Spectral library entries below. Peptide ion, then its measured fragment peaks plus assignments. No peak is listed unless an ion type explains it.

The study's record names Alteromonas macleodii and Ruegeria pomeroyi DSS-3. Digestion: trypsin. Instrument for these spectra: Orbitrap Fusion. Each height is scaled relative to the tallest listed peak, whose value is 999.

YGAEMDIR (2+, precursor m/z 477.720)
peak 791.370 639 y7
peak 774.349 22 y7-NH3
peak 773.358 22 y7-H2O
peak 734.348 240 y6
peak 663.312 173 y5
peak 645.302 39 y5-H2O
peak 534.270 161 y4
peak 517.244 17 y4-NH3
peak 447.152 16 internal AEMD
peak 403.229 77 y3
peak 386.203 25 y3-NH3
peak 292.128 71 b3
peak 288.202 999 y2
peak 271.176 58 y2-NH3
peak 258.108 43 internal GAE
peak 247.075 14 internal MD
peak 221.092 413 b2
peak 201.086 53 internal AE
peak 193.097 145 a2
peak 175.119 190 y1
peak 173.092 41 internal AE-CO
peak 158.092 30 y1-NH3
Confidence: 0.99